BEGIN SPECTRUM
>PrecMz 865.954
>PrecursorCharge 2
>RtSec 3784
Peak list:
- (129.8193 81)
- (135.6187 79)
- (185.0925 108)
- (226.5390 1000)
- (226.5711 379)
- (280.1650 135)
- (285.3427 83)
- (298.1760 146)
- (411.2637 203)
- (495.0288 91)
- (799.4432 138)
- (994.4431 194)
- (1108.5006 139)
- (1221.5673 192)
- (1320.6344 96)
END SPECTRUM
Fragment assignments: {"185.0925": "b2", "280.1650": "b3-18", "298.1760": "b3", "411.2637": "b4", "994.4431": "y9", "1108.5006": "y10", "1221.5673": "y11", "1320.6344": "y12"}
Proposed peptide: PSILVINPNSTESMTK - 0.90
Chemical formula: C74H127N19O26S
Monoisotopic mass: 1729.8920 Da
Share of listed intensity explained: 40%
Cleavages seen: 6 of 15
From protein: Hydantoin racemase (FOMPIDRAFT_1111618, S8ELN1)
Location: 2-17
Stretches of unproven order: P1-S2, P8-K16

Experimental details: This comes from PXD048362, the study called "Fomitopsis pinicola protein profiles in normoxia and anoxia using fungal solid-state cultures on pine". The biological material was derived from Fomitopsis pinicola. Digested with trypsin. Source instrument: Orbitrap Exploris 480.